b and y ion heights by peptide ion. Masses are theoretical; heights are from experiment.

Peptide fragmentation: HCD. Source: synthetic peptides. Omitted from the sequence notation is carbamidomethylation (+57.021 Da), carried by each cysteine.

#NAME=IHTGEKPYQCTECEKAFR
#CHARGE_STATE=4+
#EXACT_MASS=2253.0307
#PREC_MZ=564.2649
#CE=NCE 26
#Mass|RA|Annotation
251.150|29|b2
352.198|3|b3
393.224|3|y3
405.700|3|y6^2+
521.319|2|y4
530.234|6|y12^3+
538.262|1|b5
572.933|2|y13^3+
600.760|3|y9^2+
634.954|13|y15^3+
664.790|3|y10^2+
668.637|100|y16^3+
714.323|5|y17^3+
746.321|2|y11^2+
794.848|11|y12^2+
810.393|2|y6

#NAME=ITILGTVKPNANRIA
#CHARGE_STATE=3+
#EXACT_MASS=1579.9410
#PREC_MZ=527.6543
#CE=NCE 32
#Mass|RA|Annotation
215.139|34|b2
328.223|10|b3
442.259|23|y8^2+
519.321|7|b10^2+
542.317|12|y10^2+
570.828|80|y11^2+
627.370|68|y12^2+
683.912|50|y13^2+
734.436|22|y14^2+
755.416|100|y7
883.511|19|y8
982.579|7|y9
1140.648|8|y11

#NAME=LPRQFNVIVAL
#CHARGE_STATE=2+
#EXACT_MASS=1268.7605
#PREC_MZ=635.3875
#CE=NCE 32
#Mass|RA|Annotation
132.102|13|y1
203.139|25|y2
302.207|8|y3
367.245|2|b3
378.711|24|b6^2+
428.245|59|b7^2+
484.787|23|b8^2+
534.322|4|b9^2+
569.840|1|b10^2+
578.846|2|y10^2+
642.372|2|b5
756.415|19|b6
855.484|100|b7
968.568|75|b8
1067.636|29|b9
1138.673|6|b10

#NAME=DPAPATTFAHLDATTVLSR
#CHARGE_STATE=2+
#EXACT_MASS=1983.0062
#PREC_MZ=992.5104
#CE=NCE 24
#Mass|RA|Annotation
175.119|2|y1
213.087|2|b2
262.151|2|y2
284.124|4|b3
375.235|3|y3
381.177|1|b4
452.214|2|b5
553.262|2|b6
575.351|1|y5
654.309|2|b7
676.399|1|y6
747.436|4|y7
766.907|2|y14^2+
801.378|2|b8
850.952|55|y16^2+
862.463|4|y8
872.415|4|b9
886.471|17|y17^2+
934.997|100|y18^2+
975.547|5|y9
1009.474|2|b10
1112.606|6|y10
1122.558|2|b11
1183.643|4|y11
1237.585|1|b12
1330.711|3|y12
1431.759|2|y13
1532.807|1|y14
1700.897|2|y16

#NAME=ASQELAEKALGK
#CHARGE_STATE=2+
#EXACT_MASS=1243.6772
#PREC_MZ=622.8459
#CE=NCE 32
#Mass|RA|Annotation
147.113|14|y1
159.076|13|b2
204.134|49|y2
287.135|13|b3
317.218|25|y3
358.719|3|y7^2+
388.255|32|y4
415.261|5|y8^2+
416.178|38|b4
479.782|4|y9^2+
516.350|32|y5
529.262|11|b5
543.811|17|y10^2+
587.327|37|y11^2+
600.299|6|b6
645.393|38|y6
716.430|100|y7
729.341|4|b7
829.514|68|y8
857.436|4|b8
928.473|14|b9
958.557|53|y9
1041.557|8|b10
1086.615|7|y10
1098.579|2|b11

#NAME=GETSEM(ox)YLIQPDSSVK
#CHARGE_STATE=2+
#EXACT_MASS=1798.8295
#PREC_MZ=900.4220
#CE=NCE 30
#Mass|RA|Annotation
147.113|3|y1
187.071|7|b2
246.181|4|y2
288.119|5|b3
333.213|4|y3
420.245|16|y4
632.325|100|y6
651.229|5|b6
760.384|26|y7
814.292|5|b7
873.468|41|y8
927.376|7|b8
986.552|29|y9
1040.460|3|b9
1149.615|23|y10
1296.650|9|y11
1425.693|5|y12
1512.725|3|y13

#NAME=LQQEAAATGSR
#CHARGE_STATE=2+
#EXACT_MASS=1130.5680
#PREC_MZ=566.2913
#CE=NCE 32
#Mass|RA|Annotation
175.119|2|y1
242.150|42|b2
319.172|7|y3
370.208|7|b3
420.220|13|y4
445.720|2|y9^2+
491.257|21|y5
499.251|3|b4
509.749|3|y10^2+
562.294|26|y6
570.288|1|b5
633.331|37|y7
762.374|39|y8
890.433|100|y9
1018.491|1|y10

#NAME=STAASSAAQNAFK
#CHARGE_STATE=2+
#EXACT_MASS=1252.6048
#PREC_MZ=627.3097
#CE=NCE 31
#Mass|RA|Annotation
147.113|28|y1
189.087|38|b2
260.124|52|b3
294.181|17|y2
331.161|33|b4
365.218|8|y3
418.193|6|b5
462.233|10|y9^2+
479.261|22|y4
607.320|18|y5
678.357|53|y6
749.394|43|y7
836.426|68|y8
923.458|100|y9
994.495|54|y10
1065.532|33|y11

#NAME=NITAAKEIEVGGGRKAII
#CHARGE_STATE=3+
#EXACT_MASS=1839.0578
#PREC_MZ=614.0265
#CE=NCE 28
#Mass|RA|Annotation
132.102|5|y1
228.134|22|b2
245.186|7|y2
329.182|5|b3
400.219|2|b4
485.764|5|b9^2+
556.843|2|y11^2+
592.320|2|b12^2+
599.351|5|b6
621.364|4|y12^2+
685.412|12|y13^2+
720.930|13|y14^2+
756.449|21|y15^2+
798.447|20|b16^2+
806.973|100|y16^2+
854.989|8|b17^2+
970.520|2|b9